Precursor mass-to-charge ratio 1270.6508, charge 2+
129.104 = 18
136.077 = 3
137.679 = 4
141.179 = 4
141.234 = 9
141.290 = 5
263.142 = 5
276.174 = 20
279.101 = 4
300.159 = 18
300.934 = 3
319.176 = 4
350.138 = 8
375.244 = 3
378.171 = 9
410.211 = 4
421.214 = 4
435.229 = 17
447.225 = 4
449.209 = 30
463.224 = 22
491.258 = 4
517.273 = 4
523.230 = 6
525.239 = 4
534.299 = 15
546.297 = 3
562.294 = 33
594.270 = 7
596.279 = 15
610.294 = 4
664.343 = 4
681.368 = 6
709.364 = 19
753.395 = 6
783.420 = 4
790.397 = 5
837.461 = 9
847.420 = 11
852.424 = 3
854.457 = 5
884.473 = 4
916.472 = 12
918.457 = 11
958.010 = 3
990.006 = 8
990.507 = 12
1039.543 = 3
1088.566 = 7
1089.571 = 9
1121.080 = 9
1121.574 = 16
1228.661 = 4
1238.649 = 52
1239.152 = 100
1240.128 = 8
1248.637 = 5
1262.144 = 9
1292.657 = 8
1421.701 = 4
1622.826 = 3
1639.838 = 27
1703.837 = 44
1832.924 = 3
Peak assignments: 319.176 = y3+, 523.230 = y5+, 594.270 = y6+, 790.397 = y8+, 847.420 = y9+, 918.457 = y10+, 1088.566 = y12+, 1292.657 = y14+, 1421.701 = y15+, 1703.837 = y18+, 852.424 = y18++, 916.472 = y19++, 990.006 = y20++, 1039.543 = y21++, 1121.080 = y22++, 300.159 = b3+, 463.224 = b4+, 562.294 = b5+, 709.364 = b6+, 837.461 = b7+, 1248.637 = b11+, 783.420 = y9-CH4SO+, 854.457 = y10-CH4SO+, 1228.661 = y14-CH4SO+, 1639.838 = y18-CH4SO+, 884.473 = y19-CH4SO++, 958.010 = y20-CH4SO++, 435.229 = a4+, 534.299 = a5+, 681.368 = a6+, 1238.649 = prec-CH4SO++, 1262.144 = prec-NH3++, 350.138 = int(ADY), 375.244 = int(VFK), 378.171 = int(DYV), 410.211 = int(YVF), 449.209 = int(ADYV), 525.239 = int(DYVF), 136.077 = imm(Y), 990.507 = y20++ isotope, 1089.571 = y12+ isotope, 1121.574 = y22++ isotope, 1239.152 = prec-CH4SO++ isotope
Sequences that fit:
1. IADYVFKPNAEGFGIAGPVAGM(ox)SGR	0.99
Modified residues: oxidation on M22 | Theoretical neutral mass: 2539.2529 Da | Precursor mass error: +13.4 ppm | Share of listed intensity explained: 81% | Bond coverage: 14 of 24 | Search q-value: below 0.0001 | Taxon: Leuconostoc gelidum | Measured neutral mass: 2539.287 Da

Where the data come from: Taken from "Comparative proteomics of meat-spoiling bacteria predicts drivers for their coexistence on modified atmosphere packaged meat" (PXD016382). Conditions of this sample: material: bacterial cells; medium: meat simulation medium; time: exponential growth phase. Digestion was done with trypsin. Instrument: Q Exactive HF-X, HCD.